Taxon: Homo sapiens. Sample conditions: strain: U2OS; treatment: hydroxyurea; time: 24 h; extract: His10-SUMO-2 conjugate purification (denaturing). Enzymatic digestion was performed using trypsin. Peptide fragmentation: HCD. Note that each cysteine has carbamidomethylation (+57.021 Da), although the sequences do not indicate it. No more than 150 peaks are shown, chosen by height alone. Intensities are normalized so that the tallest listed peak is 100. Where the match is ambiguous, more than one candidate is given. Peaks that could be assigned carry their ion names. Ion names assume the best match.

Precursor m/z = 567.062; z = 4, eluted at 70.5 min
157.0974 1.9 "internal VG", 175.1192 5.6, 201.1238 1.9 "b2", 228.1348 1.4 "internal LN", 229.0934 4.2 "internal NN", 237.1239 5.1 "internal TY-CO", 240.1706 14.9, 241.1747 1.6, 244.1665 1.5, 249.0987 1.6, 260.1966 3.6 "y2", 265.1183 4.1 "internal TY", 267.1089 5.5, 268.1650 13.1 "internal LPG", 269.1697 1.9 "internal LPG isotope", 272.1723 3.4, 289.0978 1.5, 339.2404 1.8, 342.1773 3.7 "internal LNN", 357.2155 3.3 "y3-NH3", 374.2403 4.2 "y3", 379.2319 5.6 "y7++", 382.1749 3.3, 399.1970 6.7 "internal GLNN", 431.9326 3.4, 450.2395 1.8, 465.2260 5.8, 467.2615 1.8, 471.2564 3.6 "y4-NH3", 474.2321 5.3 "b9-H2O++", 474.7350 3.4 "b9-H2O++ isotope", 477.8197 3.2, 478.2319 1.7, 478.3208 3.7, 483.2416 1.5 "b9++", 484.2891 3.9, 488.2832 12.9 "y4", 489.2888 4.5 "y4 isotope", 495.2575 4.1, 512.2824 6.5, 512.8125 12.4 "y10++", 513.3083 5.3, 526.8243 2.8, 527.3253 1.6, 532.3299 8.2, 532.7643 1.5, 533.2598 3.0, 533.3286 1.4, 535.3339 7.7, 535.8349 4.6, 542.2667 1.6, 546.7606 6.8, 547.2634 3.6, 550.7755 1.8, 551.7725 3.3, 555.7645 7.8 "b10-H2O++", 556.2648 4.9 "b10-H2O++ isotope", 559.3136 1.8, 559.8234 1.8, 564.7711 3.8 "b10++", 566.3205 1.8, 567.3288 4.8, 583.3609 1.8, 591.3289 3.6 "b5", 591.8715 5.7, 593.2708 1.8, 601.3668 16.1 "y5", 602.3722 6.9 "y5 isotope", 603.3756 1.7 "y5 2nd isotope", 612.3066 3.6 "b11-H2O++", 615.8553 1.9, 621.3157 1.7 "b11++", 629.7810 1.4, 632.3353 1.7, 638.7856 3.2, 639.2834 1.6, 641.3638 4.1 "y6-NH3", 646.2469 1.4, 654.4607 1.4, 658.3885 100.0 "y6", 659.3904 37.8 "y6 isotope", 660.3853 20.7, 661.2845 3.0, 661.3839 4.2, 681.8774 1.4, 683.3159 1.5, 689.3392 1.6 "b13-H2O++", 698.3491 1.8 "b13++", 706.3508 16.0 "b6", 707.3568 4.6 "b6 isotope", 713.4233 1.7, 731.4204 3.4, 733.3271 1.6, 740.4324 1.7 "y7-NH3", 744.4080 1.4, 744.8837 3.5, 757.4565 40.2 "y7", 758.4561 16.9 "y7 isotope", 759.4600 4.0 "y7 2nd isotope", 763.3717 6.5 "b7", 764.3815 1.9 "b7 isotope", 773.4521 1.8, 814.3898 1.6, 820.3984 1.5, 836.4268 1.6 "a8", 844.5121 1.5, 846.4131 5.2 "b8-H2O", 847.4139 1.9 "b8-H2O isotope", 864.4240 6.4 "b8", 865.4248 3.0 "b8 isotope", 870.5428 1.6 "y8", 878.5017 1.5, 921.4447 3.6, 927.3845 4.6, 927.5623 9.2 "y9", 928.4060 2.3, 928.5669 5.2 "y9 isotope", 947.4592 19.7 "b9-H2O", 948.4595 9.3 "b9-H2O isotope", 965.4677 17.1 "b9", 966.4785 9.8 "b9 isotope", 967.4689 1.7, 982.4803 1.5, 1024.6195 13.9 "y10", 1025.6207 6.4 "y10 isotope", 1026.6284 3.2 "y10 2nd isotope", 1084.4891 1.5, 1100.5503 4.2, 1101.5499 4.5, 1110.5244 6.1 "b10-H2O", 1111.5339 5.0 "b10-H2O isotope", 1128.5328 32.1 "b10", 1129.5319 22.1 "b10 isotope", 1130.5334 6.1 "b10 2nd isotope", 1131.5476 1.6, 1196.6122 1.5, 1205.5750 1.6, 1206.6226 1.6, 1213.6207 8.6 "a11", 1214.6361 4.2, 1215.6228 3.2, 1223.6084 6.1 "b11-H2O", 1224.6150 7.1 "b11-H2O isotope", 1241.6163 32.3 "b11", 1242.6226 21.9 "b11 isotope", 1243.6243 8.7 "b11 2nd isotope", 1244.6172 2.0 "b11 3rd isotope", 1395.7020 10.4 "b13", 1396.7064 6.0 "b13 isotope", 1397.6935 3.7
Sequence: LSRAYDGTTYLPGIVGLNNIK
ID confidence: very high
Not ruled out: -
Mods: none
Elemental formula: C102H165N27O31
Intensity explained: 73%
Protein match: Ubiquitin carboxyl-terminal hydrolase 39 (USP39, Q53GS9)
Protein positions: 211-231
Order not shown by the fragments: L1-S2, R3-Y5, I20-K21